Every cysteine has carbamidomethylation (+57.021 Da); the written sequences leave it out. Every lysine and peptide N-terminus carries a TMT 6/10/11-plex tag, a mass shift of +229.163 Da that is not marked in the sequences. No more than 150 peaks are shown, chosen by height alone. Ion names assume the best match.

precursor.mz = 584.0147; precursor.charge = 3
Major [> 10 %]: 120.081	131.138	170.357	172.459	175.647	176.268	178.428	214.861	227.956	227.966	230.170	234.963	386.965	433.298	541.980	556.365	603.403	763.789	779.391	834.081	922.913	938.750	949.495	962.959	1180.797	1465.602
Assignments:
433.298  y2 +GK
603.403  y4 +GL
779.391  b4
949.495  b6 +VA
230.170  tag ion
131.138  reporter
Match: EYWAVAVVGLGK
Certainty: good
Formula: C78[13C]8H134N16[15N]2O20; Precursor error: -0.5 ppm; Intensity explained: 26%; Backbone bonds with an ion: 4 of 11; Species: Drosophila melanogaster; Observed mass: 1749.022 Da

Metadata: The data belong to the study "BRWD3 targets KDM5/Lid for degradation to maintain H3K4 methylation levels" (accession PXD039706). The sample under study is from Drosophila melanogaster. The sample: material: embryos; time: 18-24 h after egg laying; extract: anti-HA immunoprecipitation; mixed conditions: BRWD3-HA IP and Oregon-R control IP, 3 replicates each. Protease: trypsin. MS/MS on Orbitrap Fusion, fragmentation by HCD.